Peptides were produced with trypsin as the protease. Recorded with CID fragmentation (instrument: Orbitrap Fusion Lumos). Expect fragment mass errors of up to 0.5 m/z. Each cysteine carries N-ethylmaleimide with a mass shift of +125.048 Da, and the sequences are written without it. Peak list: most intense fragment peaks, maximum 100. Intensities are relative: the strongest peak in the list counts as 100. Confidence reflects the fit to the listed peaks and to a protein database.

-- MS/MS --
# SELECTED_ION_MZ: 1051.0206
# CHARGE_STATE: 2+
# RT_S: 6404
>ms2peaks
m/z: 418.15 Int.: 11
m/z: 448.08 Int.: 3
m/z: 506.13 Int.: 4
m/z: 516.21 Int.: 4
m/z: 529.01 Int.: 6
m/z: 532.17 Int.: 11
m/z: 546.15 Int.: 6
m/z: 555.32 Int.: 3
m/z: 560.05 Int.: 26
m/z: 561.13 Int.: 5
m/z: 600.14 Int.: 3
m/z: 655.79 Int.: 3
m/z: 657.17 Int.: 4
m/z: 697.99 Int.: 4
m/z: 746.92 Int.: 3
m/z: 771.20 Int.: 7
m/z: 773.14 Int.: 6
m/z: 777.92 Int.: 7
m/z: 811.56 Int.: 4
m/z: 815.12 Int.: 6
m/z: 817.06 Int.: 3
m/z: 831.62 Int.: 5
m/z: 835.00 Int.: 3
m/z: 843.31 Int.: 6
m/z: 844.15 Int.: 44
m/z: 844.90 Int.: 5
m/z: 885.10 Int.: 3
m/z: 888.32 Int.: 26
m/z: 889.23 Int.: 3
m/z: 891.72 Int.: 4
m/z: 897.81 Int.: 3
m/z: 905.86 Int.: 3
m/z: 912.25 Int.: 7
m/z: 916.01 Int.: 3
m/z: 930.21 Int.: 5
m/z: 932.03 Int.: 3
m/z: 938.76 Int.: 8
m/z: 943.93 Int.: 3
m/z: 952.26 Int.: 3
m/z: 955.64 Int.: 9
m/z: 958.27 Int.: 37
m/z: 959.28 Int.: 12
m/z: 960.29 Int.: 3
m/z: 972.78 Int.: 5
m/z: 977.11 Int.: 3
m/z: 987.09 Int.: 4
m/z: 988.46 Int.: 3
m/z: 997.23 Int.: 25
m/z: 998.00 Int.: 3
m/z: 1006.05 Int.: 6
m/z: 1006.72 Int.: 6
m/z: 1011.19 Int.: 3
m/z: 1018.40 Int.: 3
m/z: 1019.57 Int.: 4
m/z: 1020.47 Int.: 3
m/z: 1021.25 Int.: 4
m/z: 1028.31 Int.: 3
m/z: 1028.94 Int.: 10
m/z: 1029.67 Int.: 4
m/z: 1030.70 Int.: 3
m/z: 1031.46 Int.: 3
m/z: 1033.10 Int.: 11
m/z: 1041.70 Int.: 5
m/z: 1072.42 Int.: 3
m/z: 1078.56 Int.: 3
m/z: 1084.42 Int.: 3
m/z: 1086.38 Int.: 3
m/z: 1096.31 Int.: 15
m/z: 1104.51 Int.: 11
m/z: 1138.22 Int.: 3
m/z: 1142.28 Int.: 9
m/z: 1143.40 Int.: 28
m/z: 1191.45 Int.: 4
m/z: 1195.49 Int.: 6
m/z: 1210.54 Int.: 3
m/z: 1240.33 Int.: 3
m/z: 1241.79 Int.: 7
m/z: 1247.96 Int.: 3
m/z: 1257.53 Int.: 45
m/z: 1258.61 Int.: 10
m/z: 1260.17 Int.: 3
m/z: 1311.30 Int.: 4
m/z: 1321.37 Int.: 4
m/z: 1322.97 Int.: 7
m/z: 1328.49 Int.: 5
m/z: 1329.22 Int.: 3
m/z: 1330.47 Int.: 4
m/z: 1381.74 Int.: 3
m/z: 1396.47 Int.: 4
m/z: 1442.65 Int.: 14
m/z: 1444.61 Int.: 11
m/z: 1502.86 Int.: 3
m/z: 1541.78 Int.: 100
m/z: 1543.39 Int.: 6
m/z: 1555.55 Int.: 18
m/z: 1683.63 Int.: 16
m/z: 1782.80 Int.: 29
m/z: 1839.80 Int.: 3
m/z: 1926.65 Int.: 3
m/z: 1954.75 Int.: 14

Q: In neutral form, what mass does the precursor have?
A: Mass (neutral) 2100.027 Da, computed as (m/z − 1.00728) × 2.

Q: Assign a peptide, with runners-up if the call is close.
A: [Gln->pyro-Glu]-QLTPHPWDALDANLQVGDK (0.99)

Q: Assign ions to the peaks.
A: {"y4": 418.15, "y5-NH3": 529.01, "a5": 532.17, "y5": 546.15, "b5": 560.05, "b5 isotope": 561.13, "b6": 657.17, "y7": 773.14, "b7": 843.31, "y8": 844.15, "y16 2+": 888.32, "b8": 958.27, "b9-H2O": 1011.19, "y10": 1072.42, "b10": 1142.28, "y11": 1143.40, "b11": 1257.53, "b12": 1328.49, "b13": 1442.65, "y13": 1444.61, "y14": 1541.78, "b14": 1555.55, "b15": 1683.63, "b16": 1782.80, "b17": 1839.80, "b18": 1954.75}